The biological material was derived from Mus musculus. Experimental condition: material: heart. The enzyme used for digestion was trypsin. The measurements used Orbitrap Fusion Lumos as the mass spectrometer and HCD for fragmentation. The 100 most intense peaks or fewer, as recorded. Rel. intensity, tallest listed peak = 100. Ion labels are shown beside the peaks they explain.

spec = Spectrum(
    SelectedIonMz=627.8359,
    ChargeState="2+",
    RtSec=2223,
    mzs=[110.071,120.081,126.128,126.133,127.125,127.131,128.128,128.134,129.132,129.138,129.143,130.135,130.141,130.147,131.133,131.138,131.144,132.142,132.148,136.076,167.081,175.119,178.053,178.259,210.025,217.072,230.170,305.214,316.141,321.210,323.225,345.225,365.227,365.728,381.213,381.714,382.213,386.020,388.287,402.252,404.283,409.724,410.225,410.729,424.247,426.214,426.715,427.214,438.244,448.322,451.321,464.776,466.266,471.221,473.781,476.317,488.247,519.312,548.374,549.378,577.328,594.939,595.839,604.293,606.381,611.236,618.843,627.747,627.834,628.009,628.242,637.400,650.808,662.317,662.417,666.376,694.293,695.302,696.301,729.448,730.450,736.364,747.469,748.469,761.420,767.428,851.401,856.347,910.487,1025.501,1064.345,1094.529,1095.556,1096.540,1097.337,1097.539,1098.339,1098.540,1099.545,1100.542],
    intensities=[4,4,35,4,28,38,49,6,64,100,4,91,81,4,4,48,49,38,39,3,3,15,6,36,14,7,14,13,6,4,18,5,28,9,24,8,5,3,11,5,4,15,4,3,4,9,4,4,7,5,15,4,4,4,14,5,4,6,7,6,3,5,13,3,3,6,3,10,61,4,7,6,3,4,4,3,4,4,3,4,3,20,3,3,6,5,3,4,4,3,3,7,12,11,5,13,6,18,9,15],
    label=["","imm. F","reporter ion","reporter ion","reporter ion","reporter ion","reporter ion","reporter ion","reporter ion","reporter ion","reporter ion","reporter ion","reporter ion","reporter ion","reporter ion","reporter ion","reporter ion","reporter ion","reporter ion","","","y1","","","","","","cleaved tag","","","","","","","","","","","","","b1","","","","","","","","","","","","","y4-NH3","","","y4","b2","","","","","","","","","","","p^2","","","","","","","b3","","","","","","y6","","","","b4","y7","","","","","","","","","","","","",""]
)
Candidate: (tmtpro)-VDFTPSER
Assignment confidence: probable, 90%
PTMs: a TMTpro tag on the N-terminus
Chemical formula: C49[13C]7H88N12[15N]2O18
Calculated monoisotopic mass: 1253.6577 Da
Share of listed intensity explained: 61%
Bond coverage: 5 of 7
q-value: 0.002
Neutral mass: 1253.657 Da